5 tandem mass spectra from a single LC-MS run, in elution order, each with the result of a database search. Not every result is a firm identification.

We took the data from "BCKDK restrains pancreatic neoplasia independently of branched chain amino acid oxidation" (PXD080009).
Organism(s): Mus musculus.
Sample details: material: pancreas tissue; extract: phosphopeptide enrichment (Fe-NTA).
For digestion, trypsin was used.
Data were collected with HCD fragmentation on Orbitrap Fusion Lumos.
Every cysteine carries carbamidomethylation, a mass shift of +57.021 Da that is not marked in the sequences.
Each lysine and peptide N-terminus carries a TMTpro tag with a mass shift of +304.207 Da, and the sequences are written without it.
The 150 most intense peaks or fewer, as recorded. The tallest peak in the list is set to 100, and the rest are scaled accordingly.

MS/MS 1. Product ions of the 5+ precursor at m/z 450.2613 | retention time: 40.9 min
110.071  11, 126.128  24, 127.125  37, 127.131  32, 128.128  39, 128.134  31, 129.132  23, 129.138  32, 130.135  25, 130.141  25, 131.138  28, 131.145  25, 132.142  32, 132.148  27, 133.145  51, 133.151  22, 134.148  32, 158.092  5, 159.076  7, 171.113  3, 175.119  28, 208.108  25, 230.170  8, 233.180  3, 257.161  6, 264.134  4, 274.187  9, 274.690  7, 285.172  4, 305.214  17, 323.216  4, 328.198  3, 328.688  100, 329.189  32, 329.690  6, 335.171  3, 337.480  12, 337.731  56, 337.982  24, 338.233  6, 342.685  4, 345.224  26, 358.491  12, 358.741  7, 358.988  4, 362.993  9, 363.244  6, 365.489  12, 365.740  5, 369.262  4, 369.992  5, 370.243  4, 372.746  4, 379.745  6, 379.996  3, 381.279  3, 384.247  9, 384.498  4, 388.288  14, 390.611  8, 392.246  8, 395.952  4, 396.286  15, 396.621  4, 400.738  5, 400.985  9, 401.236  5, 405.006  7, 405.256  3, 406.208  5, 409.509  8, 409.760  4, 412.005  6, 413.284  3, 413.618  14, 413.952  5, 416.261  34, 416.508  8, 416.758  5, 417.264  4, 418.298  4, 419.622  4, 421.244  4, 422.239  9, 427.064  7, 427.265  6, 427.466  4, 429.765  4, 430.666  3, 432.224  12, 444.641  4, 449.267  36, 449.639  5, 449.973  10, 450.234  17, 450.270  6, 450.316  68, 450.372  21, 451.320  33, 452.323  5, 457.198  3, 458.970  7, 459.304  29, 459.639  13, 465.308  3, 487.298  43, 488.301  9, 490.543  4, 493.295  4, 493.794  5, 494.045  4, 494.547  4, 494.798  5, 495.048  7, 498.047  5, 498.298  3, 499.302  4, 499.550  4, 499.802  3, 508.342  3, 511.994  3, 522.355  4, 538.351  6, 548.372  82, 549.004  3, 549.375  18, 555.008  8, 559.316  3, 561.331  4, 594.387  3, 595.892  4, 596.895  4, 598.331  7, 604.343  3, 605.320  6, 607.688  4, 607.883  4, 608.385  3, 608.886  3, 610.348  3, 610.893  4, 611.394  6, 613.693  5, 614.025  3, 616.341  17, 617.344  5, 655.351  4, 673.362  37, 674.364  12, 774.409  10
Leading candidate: KKS(ph)HTGEAAAVR - near certain, 98%
Formula: C76[13C]21H167N22[15N]6O29P
Labelled peaks:
- 175.119: y1
- 274.187: y2
- 345.224: y3
- 416.261: y4
- 487.298: y5
- 616.341: y6
- 673.362: y7
- 774.409: y8
- 369.262: b1(2+)
- 390.611: b2(3+)
- 158.092: y1-17
- 257.161: y2-17
- 328.198: y3-17
- 598.331: y6-18
- 655.351: y7-18
- 430.666: precursor-98(5+)
- 110.071: immonium H
- 305.214: intact tag
- 126.128: tag reporter
- 127.125: tag reporter
- 127.131: tag reporter
- 128.128: tag reporter
- 128.134: tag reporter
- 129.132: tag reporter
- 129.138: tag reporter
- 130.135: tag reporter
- 130.141: tag reporter
- 131.138: tag reporter
- 131.145: tag reporter
- 132.142: tag reporter
- 132.148: tag reporter
- 133.145: tag reporter
- 133.151: tag reporter
- 134.148: tag reporter
- 417.264: y4 13C
- 488.301: y5 13C
- 617.344: y6 13C
- 674.364: y7 13C

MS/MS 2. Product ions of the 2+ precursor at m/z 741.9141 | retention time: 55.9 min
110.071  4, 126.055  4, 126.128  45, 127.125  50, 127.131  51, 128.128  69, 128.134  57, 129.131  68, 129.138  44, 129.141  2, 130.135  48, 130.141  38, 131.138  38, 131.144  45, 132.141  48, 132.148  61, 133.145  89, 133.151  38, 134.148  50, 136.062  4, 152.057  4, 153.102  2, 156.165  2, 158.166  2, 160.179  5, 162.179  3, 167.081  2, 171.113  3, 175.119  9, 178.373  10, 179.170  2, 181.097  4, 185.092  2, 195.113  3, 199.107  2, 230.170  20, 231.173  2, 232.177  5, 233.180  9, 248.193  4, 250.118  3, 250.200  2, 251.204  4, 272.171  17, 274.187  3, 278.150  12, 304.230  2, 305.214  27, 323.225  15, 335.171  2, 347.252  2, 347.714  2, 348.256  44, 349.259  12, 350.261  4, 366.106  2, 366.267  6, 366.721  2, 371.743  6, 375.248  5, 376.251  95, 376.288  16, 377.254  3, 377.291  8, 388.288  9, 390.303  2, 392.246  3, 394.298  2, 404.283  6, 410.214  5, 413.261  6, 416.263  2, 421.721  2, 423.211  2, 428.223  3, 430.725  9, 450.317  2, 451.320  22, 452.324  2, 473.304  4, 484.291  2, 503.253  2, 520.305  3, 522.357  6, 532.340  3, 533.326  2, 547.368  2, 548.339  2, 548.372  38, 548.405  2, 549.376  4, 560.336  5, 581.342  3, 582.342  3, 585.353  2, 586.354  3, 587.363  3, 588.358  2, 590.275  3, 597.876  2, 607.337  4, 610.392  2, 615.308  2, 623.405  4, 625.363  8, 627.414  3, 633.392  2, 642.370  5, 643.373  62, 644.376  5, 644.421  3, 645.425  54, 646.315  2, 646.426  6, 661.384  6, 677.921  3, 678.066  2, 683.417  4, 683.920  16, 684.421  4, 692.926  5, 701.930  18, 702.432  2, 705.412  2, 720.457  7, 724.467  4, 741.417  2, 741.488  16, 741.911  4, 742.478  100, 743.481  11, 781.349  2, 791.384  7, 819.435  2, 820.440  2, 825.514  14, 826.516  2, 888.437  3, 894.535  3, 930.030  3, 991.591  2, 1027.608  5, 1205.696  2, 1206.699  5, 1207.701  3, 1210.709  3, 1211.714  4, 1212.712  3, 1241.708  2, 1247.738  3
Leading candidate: APST(ph)PPPK - near certain, 99%
Formula: C52[13C]14H110N11[15N]4O20P
Labelled peaks:
- 451.320: y1
- 548.372: y2
- 645.425: y3
- 371.743: y4(2+)
- 376.251: b1
- 473.304: b2
- 560.336: b3
- 627.414: y3-18
- 724.467: y4-18
- 825.514: y5-98
- 413.261: y5-98(2+)
- 643.373: b4-98
- 348.256: a1
- 532.340: a3
- 692.926: precursor-98(2+)
- 741.911: precursor(2+)
- 167.081: internal PS-18
- 185.092: internal PS
- 195.113: internal PP
- 366.106: internal PST(ph)
- 305.214: intact tag
- 126.128: tag reporter
- 127.125: tag reporter
- 127.131: tag reporter
- 128.128: tag reporter
- 128.134: tag reporter
- 129.131: tag reporter
- 129.138: tag reporter
- 129.141: tag reporter
- 130.135: tag reporter
- 130.141: tag reporter
- 131.138: tag reporter
- 131.144: tag reporter
- 132.141: tag reporter
- 132.148: tag reporter
- 133.145: tag reporter
- 133.151: tag reporter
- 134.148: tag reporter
- 349.259: a1 13C
- 350.261: a1 13C2
- 377.254: b1 13C
- 452.324: y1 13C
- 549.376: y2 13C
- 644.376: b4-98 13C
- 646.426: y3 13C
- 826.516: y5-98 13C

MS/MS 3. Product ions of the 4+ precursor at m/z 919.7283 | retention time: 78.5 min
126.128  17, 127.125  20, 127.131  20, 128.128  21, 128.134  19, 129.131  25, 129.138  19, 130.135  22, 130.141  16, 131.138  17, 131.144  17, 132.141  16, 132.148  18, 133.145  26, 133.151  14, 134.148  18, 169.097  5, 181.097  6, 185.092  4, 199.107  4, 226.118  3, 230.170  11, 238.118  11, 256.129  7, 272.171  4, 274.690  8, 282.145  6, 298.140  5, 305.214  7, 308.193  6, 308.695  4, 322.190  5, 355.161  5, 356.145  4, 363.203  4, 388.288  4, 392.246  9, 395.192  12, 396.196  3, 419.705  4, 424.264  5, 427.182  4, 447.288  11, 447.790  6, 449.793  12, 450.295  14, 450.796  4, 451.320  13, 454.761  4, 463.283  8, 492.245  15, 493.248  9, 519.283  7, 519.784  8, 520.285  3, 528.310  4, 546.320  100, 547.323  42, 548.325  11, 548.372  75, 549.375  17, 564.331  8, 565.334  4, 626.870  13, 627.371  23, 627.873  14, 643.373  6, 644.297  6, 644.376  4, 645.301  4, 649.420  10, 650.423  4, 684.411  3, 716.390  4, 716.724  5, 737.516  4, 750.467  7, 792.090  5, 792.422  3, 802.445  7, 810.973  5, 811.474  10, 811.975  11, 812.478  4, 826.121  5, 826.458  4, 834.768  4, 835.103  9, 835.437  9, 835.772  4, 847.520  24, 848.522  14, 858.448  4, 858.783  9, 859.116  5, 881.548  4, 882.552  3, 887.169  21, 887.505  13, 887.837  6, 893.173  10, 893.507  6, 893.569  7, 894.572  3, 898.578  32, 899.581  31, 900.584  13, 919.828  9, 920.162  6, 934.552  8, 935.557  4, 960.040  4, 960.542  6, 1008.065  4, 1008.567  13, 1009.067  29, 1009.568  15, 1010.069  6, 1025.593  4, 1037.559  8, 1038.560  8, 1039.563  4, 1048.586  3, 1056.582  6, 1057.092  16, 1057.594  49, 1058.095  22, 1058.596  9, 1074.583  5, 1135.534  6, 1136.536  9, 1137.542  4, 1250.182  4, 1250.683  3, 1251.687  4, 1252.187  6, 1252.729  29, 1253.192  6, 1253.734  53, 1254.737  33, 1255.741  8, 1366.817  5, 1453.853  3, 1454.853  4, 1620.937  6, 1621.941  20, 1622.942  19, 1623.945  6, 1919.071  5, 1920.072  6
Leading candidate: KSS(ph)PKEEVAS(ph)EPEEAASPTTPK - likely, 75%; alternatively KS(ph)SPKEEVAS(ph)EPEEAASPTTPK - long shot, 10%
The doubt is over which residue is modified.
Labelled peaks (best match):
- 451.320: y1
- 548.372: y2
- 274.690: y2(2+)
- 649.420: y3
- 750.467: y4
- 847.520: y5
- 424.264: y5(2+)
- 934.552: y6
- 716.390: y11(2+)
- 737.516: b1
- 893.569: b3-98
- 447.288: b3-98(2+)
- 305.214: intact tag
- 126.128: tag reporter
- 127.125: tag reporter
- 127.131: tag reporter
- 128.128: tag reporter
- 128.134: tag reporter
- 129.131: tag reporter
- 129.138: tag reporter
- 130.135: tag reporter
- 130.141: tag reporter
- 131.138: tag reporter
- 131.144: tag reporter
- 132.141: tag reporter
- 132.148: tag reporter
- 133.145: tag reporter
- 133.151: tag reporter
- 134.148: tag reporter
- 447.790: b3-98(2+) 13C
- 549.375: y2 13C
- 650.423: y3 13C
- 848.522: y5 13C
- 894.572: b3-98 13C
- 935.557: y6 13C

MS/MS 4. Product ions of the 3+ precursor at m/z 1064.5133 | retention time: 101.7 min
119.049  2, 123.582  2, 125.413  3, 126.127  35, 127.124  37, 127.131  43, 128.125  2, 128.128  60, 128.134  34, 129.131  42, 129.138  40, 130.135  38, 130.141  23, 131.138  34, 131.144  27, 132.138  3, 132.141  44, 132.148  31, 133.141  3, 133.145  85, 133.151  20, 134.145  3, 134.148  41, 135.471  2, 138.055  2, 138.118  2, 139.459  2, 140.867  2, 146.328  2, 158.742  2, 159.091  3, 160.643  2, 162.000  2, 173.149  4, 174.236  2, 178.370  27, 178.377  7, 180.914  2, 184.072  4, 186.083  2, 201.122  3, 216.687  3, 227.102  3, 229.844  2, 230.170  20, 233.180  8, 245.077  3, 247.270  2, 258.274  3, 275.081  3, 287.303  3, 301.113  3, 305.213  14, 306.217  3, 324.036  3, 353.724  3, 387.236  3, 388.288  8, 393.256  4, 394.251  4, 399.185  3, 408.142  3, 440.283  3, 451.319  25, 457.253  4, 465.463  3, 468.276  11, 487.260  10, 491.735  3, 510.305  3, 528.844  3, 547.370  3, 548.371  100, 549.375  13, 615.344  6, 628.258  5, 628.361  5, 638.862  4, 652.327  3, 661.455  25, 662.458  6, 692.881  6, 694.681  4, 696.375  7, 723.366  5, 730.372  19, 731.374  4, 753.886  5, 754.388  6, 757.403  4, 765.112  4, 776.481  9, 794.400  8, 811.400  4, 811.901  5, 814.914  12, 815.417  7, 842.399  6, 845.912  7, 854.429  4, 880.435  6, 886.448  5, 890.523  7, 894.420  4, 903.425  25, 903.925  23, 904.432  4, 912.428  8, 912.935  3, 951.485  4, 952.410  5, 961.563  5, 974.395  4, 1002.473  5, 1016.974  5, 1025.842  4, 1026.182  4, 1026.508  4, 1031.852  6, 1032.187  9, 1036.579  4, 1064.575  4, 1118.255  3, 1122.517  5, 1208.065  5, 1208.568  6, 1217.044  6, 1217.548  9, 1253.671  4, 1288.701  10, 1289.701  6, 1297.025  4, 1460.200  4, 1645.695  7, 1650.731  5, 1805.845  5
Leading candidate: YFDNKDDDS(ph)DPETANDLPK - near certain, 99%
Formula: C117[13C]21H211N26[15N]6O51P
Labelled peaks:
- 451.319: y1
- 548.371: y2
- 661.455: y3
- 776.481: y4
- 890.523: y5
- 961.563: y6
- 1288.701: y9
- 468.276: b1
- 615.344: b2
- 730.372: b3
- 638.862: b5(2+)
- 696.375: b6(2+)
- 753.886: b7(2+)
- 811.400: b8(2+)
- 952.410: b10(2+)
- 794.400: y12-98(2+)
- 845.912: b9-98(2+)
- 1805.845: b10-98
- 903.425: b10-98(2+)
- 1217.044: b16-98(2+)
- 440.283: a1
- 1031.852: precursor-98(3+)
- 227.102: internal PE
- 301.113: internal AND
- 399.185: internal PETA
- 628.258: internal PETAND
- 305.213: intact tag
- 126.127: tag reporter
- 127.124: tag reporter
- 127.131: tag reporter
- 128.125: tag reporter
- 128.128: tag reporter
- 128.134: tag reporter
- 129.131: tag reporter
- 129.138: tag reporter
- 130.135: tag reporter
- 130.141: tag reporter
- 131.138: tag reporter
- 131.144: tag reporter
- 132.138: tag reporter
- 132.141: tag reporter
- 132.148: tag reporter
- 133.141: tag reporter
- 133.145: tag reporter
- 133.151: tag reporter
- 134.145: tag reporter
- 134.148: tag reporter
- 306.217: intact tag 13C
- 549.375: y2 13C
- 662.458: y3 13C
- 731.374: b3 13C
- 754.388: b7(2+) 13C
- 811.901: b8(2+) 13C
- 903.925: b10-98(2+) 13C
- 904.432: b10-98(2+) 13C2
- 1032.187: precursor-98(3+) 13C
- 1217.548: b16-98(2+) 13C
- 1289.701: y9 13C

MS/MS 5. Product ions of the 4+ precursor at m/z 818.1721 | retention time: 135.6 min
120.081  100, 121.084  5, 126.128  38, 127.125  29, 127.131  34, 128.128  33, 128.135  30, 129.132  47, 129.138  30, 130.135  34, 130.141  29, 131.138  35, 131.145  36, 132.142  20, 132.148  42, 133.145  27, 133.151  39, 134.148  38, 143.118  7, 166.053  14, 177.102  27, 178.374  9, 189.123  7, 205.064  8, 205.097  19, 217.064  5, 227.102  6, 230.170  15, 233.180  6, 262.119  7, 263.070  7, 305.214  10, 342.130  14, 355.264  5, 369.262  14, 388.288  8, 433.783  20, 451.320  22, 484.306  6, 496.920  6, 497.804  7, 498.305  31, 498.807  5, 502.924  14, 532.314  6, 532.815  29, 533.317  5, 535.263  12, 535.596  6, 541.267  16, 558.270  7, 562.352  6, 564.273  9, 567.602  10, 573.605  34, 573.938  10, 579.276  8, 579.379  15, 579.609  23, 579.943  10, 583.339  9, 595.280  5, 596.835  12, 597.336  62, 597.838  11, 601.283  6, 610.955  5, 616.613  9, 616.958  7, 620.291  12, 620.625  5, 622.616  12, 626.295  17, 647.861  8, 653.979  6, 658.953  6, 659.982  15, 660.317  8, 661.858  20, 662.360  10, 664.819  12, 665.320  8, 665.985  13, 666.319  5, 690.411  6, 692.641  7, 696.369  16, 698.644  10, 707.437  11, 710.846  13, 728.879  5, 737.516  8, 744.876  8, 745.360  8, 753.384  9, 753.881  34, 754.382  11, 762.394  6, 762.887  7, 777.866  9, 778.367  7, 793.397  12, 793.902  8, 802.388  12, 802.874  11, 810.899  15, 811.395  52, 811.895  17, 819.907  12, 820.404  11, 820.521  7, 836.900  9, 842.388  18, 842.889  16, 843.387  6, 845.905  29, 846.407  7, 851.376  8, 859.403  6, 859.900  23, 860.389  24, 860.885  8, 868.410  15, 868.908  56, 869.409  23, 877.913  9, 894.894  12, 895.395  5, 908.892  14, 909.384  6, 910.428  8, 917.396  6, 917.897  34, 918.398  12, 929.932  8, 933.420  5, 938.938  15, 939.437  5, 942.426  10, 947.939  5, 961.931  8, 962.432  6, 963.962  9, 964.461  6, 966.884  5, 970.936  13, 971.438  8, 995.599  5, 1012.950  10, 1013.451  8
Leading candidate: RDS(ph)FLGGGPGPEEPEDLALQLQQK - very likely, 90%
Formula: C128[13C]14H228N33[15N]4O48P
Labelled peaks:
- 451.320: y1
- 579.379: y2
- 707.437: y3
- 820.521: y4
- 664.819: b10(2+)
- 777.866: b12(2+)
- 842.388: b13(2+)
- 1012.950: b16(2+)
- 562.352: y2-17
- 690.411: y3-17
- 728.879: b12-98(2+)
- 793.397: b13-98(2+)
- 963.962: b16-98(2+)
- 120.081: immonium F
- 305.214: intact tag
- 126.128: tag reporter
- 127.125: tag reporter
- 127.131: tag reporter
- 128.128: tag reporter
- 128.135: tag reporter
- 129.132: tag reporter
- 129.138: tag reporter
- 130.135: tag reporter
- 130.141: tag reporter
- 131.138: tag reporter
- 131.145: tag reporter
- 132.142: tag reporter
- 132.148: tag reporter
- 133.145: tag reporter
- 133.151: tag reporter
- 134.148: tag reporter
- 121.084: immonium F 13C
- 665.320: b10(2+) 13C
- 778.367: b12(2+) 13C
- 793.902: b13-98(2+) 13C
- 842.889: b13(2+) 13C
- 843.387: b13(2+) 13C2
- 964.461: b16-98(2+) 13C
- 1013.451: b16(2+) 13C